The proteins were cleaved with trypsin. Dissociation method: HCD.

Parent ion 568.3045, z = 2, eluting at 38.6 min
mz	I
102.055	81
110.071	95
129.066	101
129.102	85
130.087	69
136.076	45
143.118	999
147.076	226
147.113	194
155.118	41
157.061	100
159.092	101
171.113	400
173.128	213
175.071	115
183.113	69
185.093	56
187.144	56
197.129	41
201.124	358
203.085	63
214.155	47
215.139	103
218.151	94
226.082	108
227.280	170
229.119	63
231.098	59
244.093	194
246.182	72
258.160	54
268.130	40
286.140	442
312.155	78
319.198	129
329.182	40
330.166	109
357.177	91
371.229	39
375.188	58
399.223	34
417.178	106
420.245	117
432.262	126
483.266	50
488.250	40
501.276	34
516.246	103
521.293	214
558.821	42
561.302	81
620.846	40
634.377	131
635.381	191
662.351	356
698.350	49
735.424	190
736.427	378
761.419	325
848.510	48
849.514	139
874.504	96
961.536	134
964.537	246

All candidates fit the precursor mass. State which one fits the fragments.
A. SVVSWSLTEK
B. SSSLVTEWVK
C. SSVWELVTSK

SSSLVTEWVK (B). Ion matches (b and y): 1 for A, 10 for B and 3 for C.

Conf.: 99%
What each peak is:
102.06  imm. E
129.10  y1-18
130.09  y1-17
147.08  a2
147.11  y1
157.06  b2-18
159.09  imm. W
175.07  b2
244.09  b3-18
246.18  y2
312.16  internal-VTE-18
330.17  internal-VTE
357.18  b4-18
375.19  b4
417.18  internal-TEW
432.26  y3
516.25  internal-VTEW
561.30  y4
662.35  y5
761.42  y6
874.50  y7
961.54  y8